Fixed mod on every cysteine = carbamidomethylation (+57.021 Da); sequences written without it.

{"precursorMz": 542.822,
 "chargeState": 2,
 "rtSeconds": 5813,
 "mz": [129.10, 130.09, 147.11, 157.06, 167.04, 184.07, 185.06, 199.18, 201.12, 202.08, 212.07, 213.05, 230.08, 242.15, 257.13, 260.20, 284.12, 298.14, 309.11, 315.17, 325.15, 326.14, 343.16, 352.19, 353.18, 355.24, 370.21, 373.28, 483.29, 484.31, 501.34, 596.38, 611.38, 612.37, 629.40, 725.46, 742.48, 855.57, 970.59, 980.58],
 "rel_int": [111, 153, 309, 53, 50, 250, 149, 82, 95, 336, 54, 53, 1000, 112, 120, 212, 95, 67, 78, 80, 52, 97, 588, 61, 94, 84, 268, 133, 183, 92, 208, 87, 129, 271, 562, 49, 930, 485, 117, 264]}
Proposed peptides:
- NDLLQQILK, probability 0.99
Formula: C48H85N13O15
Monoisotopic mass: 1083.6288 Da
Matched intensity: 80%
Bonds covered: 8 of 8
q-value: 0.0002
Protein's organism: Ramazzottius varieornatus
Precursor neutral mass: 1083.629 Da
Stretches of unproven order: none
Annotation:
b2 230.08
y6 742.48
b3 343.16
y5 629.40
y7 855.57
a2 202.08
y1 147.11
y5-NH3 612.37
internal LQQ 370.21
y2 260.20
y4 501.34
internal LLQQ 483.29
y1-NH3 130.09
y3 373.28
internal QQ 257.13
y8 970.59
internal LQ 242.15
y1-H2O 129.10
b3-NH3 326.14
internal LLQ 355.24
a3 315.17
b2-H2O 212.07
b2-NH3 213.05
b3-H2O 325.15
y6-NH3 725.46

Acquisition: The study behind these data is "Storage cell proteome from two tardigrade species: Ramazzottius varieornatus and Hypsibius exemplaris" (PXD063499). The study covers Ramazzottius varieornatus and Hypsibius exemplaris. The sample: material: storage cells; treatment: starved 48 h. The proteins had been digested by trypsin. Instrument = Orbitrap Exploris 480; fragmentation = HCD.